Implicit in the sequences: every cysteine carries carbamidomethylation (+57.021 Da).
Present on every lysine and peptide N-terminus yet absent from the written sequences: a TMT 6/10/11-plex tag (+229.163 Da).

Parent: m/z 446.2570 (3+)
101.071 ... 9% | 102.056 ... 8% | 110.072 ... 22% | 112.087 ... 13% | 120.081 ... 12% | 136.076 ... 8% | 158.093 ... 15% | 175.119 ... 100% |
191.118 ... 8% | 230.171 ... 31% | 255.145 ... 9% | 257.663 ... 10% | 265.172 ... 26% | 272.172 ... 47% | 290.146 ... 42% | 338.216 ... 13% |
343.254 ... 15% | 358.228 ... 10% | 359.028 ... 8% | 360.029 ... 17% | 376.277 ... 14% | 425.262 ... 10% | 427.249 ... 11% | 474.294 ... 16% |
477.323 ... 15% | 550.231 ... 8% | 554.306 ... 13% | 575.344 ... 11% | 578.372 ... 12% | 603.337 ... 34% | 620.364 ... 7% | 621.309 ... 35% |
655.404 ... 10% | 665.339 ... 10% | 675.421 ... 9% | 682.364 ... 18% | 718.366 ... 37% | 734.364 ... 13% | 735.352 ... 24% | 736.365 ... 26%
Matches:
1) QSPLQEHLR [confident]
Precursor mass error: +2.2 ppm | Matched intensity: 37% | Backbone bonds with an ion: 5 of 8 | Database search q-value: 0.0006 | Protein: COMM domain containing 4 (Commd4, A0A8I5ZSV2) | Residues: 184-192 | Organism: Rattus norvegicus | Order not fixed by the main ion series: S2-L4, H7-L8
Annotation: 101.071: imm Q, 102.056: imm E, 110.072: imm H, 112.087: imm R-NH3, 158.093: y1-NH3, 175.119: y1, 230.171: tag ion, 358.228: b1, 425.262: y3, 427.249: b2-H2O, 554.306: y4, 655.404: b4, 665.339: y5-NH3, 682.364: y5

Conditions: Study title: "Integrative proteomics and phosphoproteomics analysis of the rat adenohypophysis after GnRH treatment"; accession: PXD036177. The analysed material came from Rattus norvegicus. Recorded for this sample: material: adenohypophysis; multiplexed conditions: negative control and GnRH (gonadorelin) treated. The protease here was trypsin. Recorded with HCD fragmentation (instrument: Q Exactive HF).